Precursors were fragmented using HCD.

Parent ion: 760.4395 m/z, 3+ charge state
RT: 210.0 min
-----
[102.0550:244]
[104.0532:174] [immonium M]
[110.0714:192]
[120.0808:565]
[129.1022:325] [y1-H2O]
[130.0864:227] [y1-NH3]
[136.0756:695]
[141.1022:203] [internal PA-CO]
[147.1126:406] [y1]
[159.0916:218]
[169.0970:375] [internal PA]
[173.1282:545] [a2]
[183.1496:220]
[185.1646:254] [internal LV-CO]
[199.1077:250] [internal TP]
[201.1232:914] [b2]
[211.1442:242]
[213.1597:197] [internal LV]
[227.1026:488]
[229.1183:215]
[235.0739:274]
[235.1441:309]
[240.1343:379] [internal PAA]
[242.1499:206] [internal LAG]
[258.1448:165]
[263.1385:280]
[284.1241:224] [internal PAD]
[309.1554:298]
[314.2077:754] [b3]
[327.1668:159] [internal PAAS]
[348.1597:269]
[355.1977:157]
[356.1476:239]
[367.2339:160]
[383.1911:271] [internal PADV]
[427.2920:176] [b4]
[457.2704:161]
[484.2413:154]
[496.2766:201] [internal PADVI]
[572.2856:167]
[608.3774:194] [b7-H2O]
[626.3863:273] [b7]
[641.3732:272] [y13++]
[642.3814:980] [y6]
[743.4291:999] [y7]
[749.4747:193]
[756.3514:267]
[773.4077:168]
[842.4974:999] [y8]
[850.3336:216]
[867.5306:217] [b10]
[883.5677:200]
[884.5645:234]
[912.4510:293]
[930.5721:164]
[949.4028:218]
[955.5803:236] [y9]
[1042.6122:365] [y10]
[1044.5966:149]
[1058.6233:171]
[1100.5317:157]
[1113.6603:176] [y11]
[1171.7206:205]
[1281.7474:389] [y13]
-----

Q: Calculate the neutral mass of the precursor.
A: The m/z less the proton mass (1.00728), all multiplied by 3, is 2278.297 Da.

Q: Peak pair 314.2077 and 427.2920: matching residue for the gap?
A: The gap comes to 113.0843. The residue that fits is leucine or isoleucine (L/I), residue mass 113.0841.

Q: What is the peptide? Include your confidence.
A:
* SLLLAGAIAGMPAASLVTPADVIK | very strong, 99%

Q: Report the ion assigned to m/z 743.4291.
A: m/z 743.4291: y7, the last 7 residues (TPADVIK), charge 1+.

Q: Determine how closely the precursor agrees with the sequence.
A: Theory gives m/z 760.4396; the error is then -0.2 ppm.

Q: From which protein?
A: Electrogenic aspartate/glutamate antiporter SLC25A13, mitochondrial (SLC25A13, Q9UJS0), residues 522 to 545.

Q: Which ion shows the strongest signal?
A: The peak at m/z 842.4974 is y8: the last 8 residues (VTPADVIK), charge 1+.